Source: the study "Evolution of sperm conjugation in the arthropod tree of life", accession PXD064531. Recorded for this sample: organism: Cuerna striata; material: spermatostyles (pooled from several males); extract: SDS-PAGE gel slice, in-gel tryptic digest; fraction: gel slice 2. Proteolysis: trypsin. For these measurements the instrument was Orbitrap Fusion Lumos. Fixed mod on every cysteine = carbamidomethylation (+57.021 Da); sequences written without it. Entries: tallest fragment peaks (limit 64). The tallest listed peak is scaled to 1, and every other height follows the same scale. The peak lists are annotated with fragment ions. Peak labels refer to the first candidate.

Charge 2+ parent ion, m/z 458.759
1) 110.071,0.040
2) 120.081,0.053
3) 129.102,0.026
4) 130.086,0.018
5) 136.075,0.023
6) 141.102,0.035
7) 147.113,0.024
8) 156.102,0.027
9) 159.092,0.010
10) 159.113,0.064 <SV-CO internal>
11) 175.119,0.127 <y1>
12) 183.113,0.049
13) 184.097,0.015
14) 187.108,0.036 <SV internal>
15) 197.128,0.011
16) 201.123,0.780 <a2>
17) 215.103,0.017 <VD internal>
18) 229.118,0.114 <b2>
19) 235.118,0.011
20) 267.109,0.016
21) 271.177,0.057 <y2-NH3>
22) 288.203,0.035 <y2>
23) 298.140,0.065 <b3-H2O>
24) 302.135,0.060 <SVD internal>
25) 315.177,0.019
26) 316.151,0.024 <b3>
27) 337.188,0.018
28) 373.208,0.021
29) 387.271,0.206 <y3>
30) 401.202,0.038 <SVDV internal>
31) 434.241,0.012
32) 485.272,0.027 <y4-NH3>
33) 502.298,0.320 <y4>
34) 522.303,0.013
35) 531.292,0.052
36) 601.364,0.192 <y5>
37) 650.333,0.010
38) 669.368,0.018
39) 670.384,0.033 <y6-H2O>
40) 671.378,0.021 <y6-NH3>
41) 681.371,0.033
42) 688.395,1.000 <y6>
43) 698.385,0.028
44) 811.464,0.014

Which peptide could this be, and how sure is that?
#1 DLSVDVLR - firm, 99%

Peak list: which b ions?
b2 and b3.

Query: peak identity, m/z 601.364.
At m/z 601.364 the ion is y5, which denotes the last 5 residues (VDVLR), charge 1+.

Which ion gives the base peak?
Assignment for m/z 688.395: y6, i.e. the last 6 residues (SVDVLR), charge 1+.

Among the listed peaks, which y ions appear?
y1, y2, y3, y4, y5 and y6.